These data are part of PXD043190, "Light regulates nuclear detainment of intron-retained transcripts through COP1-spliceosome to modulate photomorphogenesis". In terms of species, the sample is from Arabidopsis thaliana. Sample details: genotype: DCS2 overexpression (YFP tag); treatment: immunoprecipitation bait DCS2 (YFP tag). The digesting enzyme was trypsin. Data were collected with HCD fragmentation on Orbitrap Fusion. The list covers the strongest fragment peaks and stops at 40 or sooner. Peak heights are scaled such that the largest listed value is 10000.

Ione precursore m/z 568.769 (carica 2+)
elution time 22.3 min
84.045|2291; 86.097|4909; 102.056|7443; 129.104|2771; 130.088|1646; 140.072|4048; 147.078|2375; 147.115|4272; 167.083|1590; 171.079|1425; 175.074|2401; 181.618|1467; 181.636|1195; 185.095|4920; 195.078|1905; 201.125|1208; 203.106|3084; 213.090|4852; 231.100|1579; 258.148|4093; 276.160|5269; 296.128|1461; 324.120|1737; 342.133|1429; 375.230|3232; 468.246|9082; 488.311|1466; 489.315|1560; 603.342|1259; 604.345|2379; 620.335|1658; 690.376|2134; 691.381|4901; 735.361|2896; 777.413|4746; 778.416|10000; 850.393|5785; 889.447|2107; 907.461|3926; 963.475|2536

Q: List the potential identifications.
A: ETESSDLVEK - 0.99

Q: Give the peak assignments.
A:
  102.056 a1
  276.160 y2
  86.097 L/I immonium
  213.090 b2-H2O
  777.413 y7
  147.115 y1
  258.148 y2-H2O
  375.230 y3
  203.106 a2
  129.104 y1-H2O
  84.045 E-H2O immonium
  690.376 y6
  130.088 y1-NH3
  231.100 b2
  488.311 y4
  342.133 b3-H2O
  603.342 y5
Further peaks fit a co-eluting peptide: SSLDDSSAVEK (2+, m/z 569.27): b2 175.074, y6 620.335, y7 735.361, y8 850.393, y9 963.475